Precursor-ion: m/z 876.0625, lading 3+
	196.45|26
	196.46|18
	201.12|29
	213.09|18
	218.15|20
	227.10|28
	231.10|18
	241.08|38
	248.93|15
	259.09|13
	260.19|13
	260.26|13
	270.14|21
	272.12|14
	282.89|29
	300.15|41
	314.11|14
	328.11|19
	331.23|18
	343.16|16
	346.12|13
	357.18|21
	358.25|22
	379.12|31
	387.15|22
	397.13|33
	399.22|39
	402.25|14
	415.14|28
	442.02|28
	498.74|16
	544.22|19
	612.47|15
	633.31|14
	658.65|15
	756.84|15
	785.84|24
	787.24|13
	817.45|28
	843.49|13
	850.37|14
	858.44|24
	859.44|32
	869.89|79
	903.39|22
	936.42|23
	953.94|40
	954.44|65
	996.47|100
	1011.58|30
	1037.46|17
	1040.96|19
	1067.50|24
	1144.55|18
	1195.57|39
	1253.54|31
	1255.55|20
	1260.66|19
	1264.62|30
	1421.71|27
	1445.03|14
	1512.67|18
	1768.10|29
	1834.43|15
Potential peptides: {"EESSLSSPAPETTDGAAPHNDSDLAK": 0.90}
Modified residues: none
Chemical formula: C107H168N30O47
Matched intensity: 44%
Taxon: Sparus aurata
Observed mass: 2625.166 Da
Order taken from the database: S4-L5, P8-A9, P10-E11, T12-D14, G15-A16, P18-D23, A25-K26
Fragment matches: 218.15 y2; 331.23 y3; 996.47 y9; 498.74 y9 2+; 1067.50 y10; 1195.57 y12; 1512.67 y15; 756.84 y15 2+; 869.89 y17 2+; 953.94 y19 2+; 1040.96 y21 2+; 259.09 b2; 346.12 b3; 201.12 y2-NH3; 241.08 b2-H2O; 328.11 b3-H2O; 415.14 b4-H2O; 231.10 a2; 272.12 internal SSP; 300.15 internal DLA; 343.16 internal SSPA; 544.22 internal PETTD; 954.44 y19 2+ isotope

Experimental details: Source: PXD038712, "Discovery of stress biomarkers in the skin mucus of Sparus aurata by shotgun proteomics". The specimen is from Sparus aurata. The sample: material: skin mucus; treatment: hypoxia. Proteolysis: trypsin. Measured on Q Exactive.